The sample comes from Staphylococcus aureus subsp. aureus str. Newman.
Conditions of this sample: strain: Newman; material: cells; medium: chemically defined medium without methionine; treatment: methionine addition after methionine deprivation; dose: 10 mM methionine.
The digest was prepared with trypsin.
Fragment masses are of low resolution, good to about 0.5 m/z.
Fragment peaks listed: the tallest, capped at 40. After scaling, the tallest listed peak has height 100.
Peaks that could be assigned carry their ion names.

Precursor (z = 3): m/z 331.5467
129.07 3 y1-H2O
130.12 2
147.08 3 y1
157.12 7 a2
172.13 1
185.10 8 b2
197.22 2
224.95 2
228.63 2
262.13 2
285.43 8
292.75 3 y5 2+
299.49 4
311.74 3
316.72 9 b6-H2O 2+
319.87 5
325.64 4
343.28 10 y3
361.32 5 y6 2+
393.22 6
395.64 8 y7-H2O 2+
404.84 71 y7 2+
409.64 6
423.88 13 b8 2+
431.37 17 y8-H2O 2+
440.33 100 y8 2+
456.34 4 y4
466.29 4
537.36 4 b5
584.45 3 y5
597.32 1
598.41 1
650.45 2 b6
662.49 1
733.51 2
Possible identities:
* LASHKLPVK, confident
Mass error: +0.4 ppm | Matched intensity: 83% | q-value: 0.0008 | From protein: Large ribosomal subunit protein uL16 (rplP, A6QJ85) | Residues: 120-128 | Precursor neutral mass: 991.618 Da